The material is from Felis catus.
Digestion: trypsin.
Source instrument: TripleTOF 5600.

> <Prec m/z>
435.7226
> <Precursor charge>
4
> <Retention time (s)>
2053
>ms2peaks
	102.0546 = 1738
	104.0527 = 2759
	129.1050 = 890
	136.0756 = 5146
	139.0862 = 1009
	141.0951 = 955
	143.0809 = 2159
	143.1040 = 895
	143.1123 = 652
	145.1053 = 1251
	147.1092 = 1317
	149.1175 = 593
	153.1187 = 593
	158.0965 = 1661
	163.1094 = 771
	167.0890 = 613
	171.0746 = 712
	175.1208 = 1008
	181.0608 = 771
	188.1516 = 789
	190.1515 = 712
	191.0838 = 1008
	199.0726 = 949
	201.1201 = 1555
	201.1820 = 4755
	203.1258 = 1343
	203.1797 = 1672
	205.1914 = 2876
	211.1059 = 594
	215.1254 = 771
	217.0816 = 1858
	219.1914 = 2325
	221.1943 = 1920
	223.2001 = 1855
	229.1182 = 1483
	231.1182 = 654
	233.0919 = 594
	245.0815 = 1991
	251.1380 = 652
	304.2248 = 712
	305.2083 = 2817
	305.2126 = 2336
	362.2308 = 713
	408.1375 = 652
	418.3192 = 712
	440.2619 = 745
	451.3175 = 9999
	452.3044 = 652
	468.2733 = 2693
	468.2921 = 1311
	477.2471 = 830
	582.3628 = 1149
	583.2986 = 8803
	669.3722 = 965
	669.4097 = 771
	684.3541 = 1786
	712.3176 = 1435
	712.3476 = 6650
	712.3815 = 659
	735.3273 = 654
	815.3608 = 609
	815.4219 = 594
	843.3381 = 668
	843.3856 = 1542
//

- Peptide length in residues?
  Number of residues: 9.

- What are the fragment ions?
  451.3175 [y1 +K(+304.21)], 582.3628 [y2 +M], 468.2733 [b1 +(+304.21)-Y], 583.2986 [b2 +D], 712.3476 [b3 +E], 843.3856 [b4 +M], 684.3541 [a3], 102.0546 [immonium E], 104.0527 [immonium M], 136.0756 [immonium Y], 305.2126 [tag ion]

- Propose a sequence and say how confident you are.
  (+304.21)-YDEMVESMK(+304.21) (prob. 0.99)

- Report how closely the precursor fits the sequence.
  The calculated m/z is 435.7256, so the error is -6.8 ppm.

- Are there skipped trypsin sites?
  Zero missed sites.

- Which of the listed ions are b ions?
  b1, b2, b3 and b4.

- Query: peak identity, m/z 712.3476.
  m/z: 712.3476 | Ion: b3 | Description: the first 3 residues (YDE), charge 1+